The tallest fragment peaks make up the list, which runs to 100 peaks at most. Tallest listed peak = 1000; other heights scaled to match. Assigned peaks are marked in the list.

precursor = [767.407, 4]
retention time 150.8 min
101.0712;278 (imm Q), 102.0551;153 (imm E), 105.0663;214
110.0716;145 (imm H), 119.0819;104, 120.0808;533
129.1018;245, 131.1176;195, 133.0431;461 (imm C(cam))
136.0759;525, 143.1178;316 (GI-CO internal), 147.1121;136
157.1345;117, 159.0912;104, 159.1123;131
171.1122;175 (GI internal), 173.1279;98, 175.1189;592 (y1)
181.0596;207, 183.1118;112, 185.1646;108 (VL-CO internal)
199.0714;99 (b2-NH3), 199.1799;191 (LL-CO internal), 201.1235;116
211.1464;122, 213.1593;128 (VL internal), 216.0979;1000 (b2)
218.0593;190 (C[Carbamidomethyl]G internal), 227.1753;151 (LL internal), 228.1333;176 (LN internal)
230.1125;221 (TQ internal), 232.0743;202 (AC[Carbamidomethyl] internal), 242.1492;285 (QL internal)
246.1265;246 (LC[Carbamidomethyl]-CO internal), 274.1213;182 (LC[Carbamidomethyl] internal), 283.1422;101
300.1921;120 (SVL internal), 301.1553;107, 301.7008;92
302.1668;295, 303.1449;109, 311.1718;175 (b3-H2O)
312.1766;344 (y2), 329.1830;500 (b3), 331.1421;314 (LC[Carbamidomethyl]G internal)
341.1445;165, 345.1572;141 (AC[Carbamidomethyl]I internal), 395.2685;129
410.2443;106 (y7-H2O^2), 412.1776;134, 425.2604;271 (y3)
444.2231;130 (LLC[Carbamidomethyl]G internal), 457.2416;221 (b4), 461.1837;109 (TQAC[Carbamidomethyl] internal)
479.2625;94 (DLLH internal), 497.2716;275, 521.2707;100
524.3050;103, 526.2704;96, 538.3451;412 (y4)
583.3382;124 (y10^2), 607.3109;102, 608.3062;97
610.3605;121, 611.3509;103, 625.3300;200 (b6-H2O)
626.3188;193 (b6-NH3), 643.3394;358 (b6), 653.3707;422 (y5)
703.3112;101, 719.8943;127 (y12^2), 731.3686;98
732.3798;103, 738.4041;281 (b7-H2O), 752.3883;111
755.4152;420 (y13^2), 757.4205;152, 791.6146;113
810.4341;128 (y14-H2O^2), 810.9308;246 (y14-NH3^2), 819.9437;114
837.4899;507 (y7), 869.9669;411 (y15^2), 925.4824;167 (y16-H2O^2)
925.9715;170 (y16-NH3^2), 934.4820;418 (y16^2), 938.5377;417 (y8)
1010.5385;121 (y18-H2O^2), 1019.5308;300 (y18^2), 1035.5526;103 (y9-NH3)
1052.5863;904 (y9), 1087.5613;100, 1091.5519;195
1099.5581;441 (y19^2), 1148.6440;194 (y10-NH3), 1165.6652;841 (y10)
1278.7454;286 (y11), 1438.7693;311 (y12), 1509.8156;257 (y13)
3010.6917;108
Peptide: SQLQSVLLC[Carbamidomethyl]GIETQAC[Carbamidomethyl]ILNTALDLLHR - 99%
Modifications: carbamidomethylation on C9 and carbamidomethylation on C16; Chemical formula: C131H224N38O42S2; Monoisotopic mass: 3065.6002 Da; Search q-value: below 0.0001; Precursor neutral mass: 3065.599 Da; Order not fixed by the main ion series: S1-Q2, S5-V6, G10-I11, T13-Q14, A21-L22

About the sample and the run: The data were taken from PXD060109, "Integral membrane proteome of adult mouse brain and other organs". The analysed material came from Mus musculus. Experimental condition: genotype: wild type; material: forebrain; extract: integral membrane fraction (carbonate-extracted); time: adult. Proteins were cut into peptides with trypsin.